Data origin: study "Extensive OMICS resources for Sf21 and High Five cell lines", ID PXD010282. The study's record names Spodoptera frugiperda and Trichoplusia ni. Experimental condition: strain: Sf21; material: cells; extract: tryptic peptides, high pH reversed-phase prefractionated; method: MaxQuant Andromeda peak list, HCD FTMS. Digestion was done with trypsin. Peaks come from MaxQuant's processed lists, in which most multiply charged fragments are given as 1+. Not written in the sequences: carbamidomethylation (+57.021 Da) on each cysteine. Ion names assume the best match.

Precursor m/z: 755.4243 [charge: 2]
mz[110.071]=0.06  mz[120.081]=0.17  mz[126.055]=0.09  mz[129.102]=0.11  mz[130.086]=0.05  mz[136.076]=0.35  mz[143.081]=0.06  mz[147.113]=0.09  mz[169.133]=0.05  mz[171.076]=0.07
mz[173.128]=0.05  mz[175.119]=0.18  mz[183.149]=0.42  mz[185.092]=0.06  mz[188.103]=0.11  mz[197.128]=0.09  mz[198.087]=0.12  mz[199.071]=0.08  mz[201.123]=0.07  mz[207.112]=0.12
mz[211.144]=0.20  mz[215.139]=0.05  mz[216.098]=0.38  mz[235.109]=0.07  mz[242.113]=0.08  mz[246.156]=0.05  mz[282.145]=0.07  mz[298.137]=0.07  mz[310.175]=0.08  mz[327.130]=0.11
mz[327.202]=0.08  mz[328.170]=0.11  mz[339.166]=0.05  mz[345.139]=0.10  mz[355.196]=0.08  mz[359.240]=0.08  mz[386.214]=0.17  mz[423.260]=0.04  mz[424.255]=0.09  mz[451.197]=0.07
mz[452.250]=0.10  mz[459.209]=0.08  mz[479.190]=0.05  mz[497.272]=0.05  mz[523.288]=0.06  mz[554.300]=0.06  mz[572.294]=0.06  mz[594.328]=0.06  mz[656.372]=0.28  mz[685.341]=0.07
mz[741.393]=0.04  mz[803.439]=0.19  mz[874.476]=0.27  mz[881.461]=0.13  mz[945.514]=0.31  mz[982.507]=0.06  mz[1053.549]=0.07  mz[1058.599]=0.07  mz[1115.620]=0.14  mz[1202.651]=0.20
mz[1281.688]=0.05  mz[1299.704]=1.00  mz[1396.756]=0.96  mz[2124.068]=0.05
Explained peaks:
| m/z | ion |
|---|---|
| 175.119 | y1 |
| 246.156 | y2 |
| 359.240 | y3 |
| 656.372 | y6 |
| 803.439 | y7 |
| 874.476 | y8 |
| 945.514 | y9 |
| 1058.599 | y10 |
| 1115.620 | y11 |
| 1202.651 | y12 |
| 1299.704 | y13 |
| 1396.756 | y14 |
| 211.144 | b2 |
| 452.250 | b5 |
| 1281.688 | y13-H2O |
| 183.149 | a2 |
| 424.255 | a5 |
| 143.081 | internal-AA |
| 185.092 | internal-PS |
| 242.113 | internal-PSG |
| 282.145 | internal-PPS |
| 298.137 | internal-PAE |
| 339.166 | internal-PPSG |
| 355.196 | internal-PSGL |
| 497.272 | internal-PSGLAA |
| 523.288 | internal-PPSGLA |
| 120.081 | F immonium |
Leading candidate: LPPSGLAAFPAELAR
ID confidence: confident
Mods: none
Formula: C70H112N18O19
Precursor error: -0.7 ppm
Bonds covered: 12 of 14
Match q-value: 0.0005
Observed mass: 1508.834 Da